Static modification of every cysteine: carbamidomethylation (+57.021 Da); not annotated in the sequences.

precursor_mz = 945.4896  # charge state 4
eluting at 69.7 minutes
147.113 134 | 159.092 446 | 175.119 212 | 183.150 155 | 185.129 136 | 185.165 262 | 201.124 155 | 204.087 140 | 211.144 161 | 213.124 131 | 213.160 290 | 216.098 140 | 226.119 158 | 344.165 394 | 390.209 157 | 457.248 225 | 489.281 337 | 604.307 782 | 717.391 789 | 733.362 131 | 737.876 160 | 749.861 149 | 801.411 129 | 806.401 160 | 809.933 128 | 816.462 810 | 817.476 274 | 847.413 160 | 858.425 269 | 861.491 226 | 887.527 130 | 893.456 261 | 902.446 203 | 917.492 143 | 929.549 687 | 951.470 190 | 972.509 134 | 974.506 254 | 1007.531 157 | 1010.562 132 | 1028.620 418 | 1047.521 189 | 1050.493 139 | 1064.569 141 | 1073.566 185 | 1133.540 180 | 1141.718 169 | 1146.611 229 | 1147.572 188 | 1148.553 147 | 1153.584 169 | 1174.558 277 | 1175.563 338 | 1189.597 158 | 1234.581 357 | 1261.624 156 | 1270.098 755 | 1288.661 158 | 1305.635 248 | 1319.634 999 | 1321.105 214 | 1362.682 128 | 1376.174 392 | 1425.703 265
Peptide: RGDVFASLAGVSQWWYNRGDSDAVIVIVLDVTNR, probability 99%
Mods: none
Formula: C169H260N48O51
Monoisotopic mass: 3777.9227 Da
Mass error: +1.7 ppm
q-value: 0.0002
Observed mass: 3777.929 Da
Residues whose order the peaks leave open: R1-S7, L8-A9, S12-Q13, W15-R18, G19-D20, S21-D22, T32-N33
Fragment assignments:
mz,ion
159.092,imm. W
175.119,y1
185.129,internal LA
185.165,internal VI-CO
201.124,internal SL
213.160,internal VI
216.098,internal SQ
390.209,y3
489.281,y4
604.307,y5
717.391,y6
733.362,b7
737.876,b14 2+
816.462,y7
917.492,b9
929.549,y8
974.506,b10
1028.620,y9
1047.521,b18 2+
1073.566,b11
1133.540,b20 2+
1234.581,b22 2+
1270.098,b23 2+
1288.661,b13
1319.634,b24 2+
1376.174,b25 2+
1425.703,b26 2+

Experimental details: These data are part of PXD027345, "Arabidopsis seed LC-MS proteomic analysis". Sample from Arabidopsis thaliana. Sample details: strain: Columbia-0; material: germinating seeds; genotype: wild type; extract: total protein, chloroform/methanol precipitation, tryptic digest. The enzyme used for digestion was trypsin. The fragmentation method was HCD, and the measurements were made on Q Exactive HF.